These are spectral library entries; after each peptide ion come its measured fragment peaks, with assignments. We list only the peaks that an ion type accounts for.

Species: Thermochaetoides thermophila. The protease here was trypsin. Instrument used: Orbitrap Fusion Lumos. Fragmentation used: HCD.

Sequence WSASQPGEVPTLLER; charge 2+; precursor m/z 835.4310
226.119	6	internal QP
284.123	4	internal PGE
327.145	10	b3-H2O
414.175	4	b4-H2O
542.233	5	b5-H2O
555.811	6	y10²⁺
560.248	7	b5
610.833	4	y11-H2O²⁺
728.429	31	y6
827.499	10	y7
1013.558	7	y9
1092.601	4	y10-H2O
1110.615	100	y10
1221.654	4	y11-NH3
1238.681	5	y11
1325.708	9	y12
1396.742	5	y13
Match confidence: 99%

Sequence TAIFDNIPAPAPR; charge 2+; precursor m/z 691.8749
233.164	2	internal IF-CO
255.145	3	y2-NH3
261.159	2	internal IF
263.102	1	internal FD
272.171	5	y2
286.176	10	b3
337.187	2	internal PAPA
376.187	2	internal IFD
377.146	6	internal FDN
405.251	1	a4
423.235	3	y4-NH3
433.244	1	b4
440.261	8	y4
490.230	5	internal IFDN
511.299	2	y5
548.272	1	b5
591.324	2	y6-NH3
608.351	100	y6
644.302	2	b6-H2O
645.287	6	b6-NH3
662.315	4	b6
721.435	7	y7
747.403	1	a7
758.371	2	b7-NH3
775.398	5	b7
835.478	13	y8
950.505	22	y9
1080.546	2	y10-NH3
1097.573	40	y10
1210.657	6	y11
Match confidence: 99%

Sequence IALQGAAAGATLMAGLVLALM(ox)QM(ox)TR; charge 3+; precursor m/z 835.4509
185.128	32	b2
242.149	18	internal LQ
260.106	14	internal MAG
298.213	20	b3
426.272	16	b4
551.260	41	y4
625.371	15	b7
634.297	23	y5-CH4SO
696.401	22	b8
698.295	47	y5
747.382	44	y6-CH4SO
811.378	58	y6
818.419	76	y7-CH4SO
882.417	100	y7
907.498	38	b11-H2O
925.510	30	b11
931.503	64	y8-CH4SO
995.501	73	y8
1020.587	17	b12-H2O
1030.572	35	y9-CH4SO
1038.594	23	b12
1094.568	41	y9
1200.676	19	y11-CH4SO
1201.675	19	y11-CH4SO iso1
1264.674	37	y11
1271.712	20	y12-CH4SO
1297.698	40	b15
Match confidence: 99%

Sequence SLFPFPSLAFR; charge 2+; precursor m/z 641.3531
201.123	42	b2
217.133	38	internal FP-CO
245.128	23	internal FP
345.701	15	y6²⁺
506.310	12	y4
690.393	99	y6
837.462	25	y7
934.514	100	y8
Match confidence: 99%

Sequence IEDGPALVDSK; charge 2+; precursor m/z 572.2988
215.139	80	a2
234.144	20	y2
243.133	42	b2
349.172	15	y3
448.239	21	y4
729.413	22	y7
786.435	46	y8
901.462	100	y9
1012.494	17	y10-H2O
1030.504	32	y10
Match confidence: 99%